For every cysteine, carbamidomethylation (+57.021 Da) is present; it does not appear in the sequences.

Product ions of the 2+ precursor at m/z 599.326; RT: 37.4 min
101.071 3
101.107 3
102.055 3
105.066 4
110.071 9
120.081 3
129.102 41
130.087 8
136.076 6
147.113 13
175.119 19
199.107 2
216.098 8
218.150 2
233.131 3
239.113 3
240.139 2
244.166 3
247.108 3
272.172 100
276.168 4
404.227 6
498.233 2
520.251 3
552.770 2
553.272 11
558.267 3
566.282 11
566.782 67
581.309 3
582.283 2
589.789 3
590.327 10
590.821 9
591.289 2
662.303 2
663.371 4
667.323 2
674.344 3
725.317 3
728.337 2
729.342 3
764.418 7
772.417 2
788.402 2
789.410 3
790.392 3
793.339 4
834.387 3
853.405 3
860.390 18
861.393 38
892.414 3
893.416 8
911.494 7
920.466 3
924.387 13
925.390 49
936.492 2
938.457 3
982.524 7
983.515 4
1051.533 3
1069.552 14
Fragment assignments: 147.113 (y1 +K); 663.371 (y7); 764.418 (y8 +T); 911.494 (y9 +F); 982.524 (y10 +A); 1069.552 (y11 +S); 938.457 (b10); 1051.533 (b11 +I); 129.102 (y1-H2O); 130.087 (y1-NH3); 199.107 (b2-NH3); 101.107 (a1); 590.327 (precursor-H2O++); 590.821 (precursor-NH3++); 120.081 (imm. F)
Assignment: KSAFTGSASTIK (confident)
Mods: none
Monoisotopic mass: 1196.6401 Da
Explained intensity: 23%
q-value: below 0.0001
Precursor neutral mass: 1196.637 Da
Residues the ladder does not order: G6-T10

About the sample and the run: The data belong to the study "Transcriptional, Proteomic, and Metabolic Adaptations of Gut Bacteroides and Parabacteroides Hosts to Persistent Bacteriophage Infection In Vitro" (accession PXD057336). The digesting enzyme was trypsin. Instrument used: Orbitrap Exploris 480. Fragmentation used: HCD.